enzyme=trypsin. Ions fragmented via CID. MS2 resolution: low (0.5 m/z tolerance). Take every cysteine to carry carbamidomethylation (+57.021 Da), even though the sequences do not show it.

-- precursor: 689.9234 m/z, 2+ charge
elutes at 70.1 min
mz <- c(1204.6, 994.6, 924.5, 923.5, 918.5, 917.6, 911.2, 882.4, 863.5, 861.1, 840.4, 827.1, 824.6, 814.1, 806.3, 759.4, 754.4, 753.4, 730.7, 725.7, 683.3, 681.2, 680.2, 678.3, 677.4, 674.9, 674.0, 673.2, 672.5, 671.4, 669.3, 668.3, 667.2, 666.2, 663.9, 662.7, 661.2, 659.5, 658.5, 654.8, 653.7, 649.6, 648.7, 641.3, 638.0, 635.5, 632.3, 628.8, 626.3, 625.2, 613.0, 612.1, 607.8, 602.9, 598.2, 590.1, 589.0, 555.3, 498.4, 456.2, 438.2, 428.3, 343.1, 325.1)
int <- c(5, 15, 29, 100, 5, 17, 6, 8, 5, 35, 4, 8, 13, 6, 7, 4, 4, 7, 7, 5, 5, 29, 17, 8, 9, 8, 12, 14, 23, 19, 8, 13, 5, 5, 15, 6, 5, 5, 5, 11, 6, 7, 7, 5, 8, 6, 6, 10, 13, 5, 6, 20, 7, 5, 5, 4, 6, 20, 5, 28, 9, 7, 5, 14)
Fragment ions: 498.4 y(4); 555.3 y(5) +G; 626.3 y(6) +A; 923.5 y(9) +PSL; 994.6 y(10) +A; 654.8 y(13)(2+) +LSL; 456.2 b(5); 753.4 b(8) +PSL; 824.6 b(9) +A; 1204.6 b(13); 438.2 b(5)-H2O; 863.5 b(10)-H2O; 428.3 a(5); 681.2 parent-H2O(2+); 924.5 y(9) M+1
Leading candidate: ALSLAPSLAGPLLR, probability 85%; IISAAPSLAGPLLR, probability 10%
Elemental formula: C63H111N17O17
Calculated mass: 1377.8344 Da
Matched intensity: 41%
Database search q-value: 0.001
Precursor neutral mass: 1377.832 Da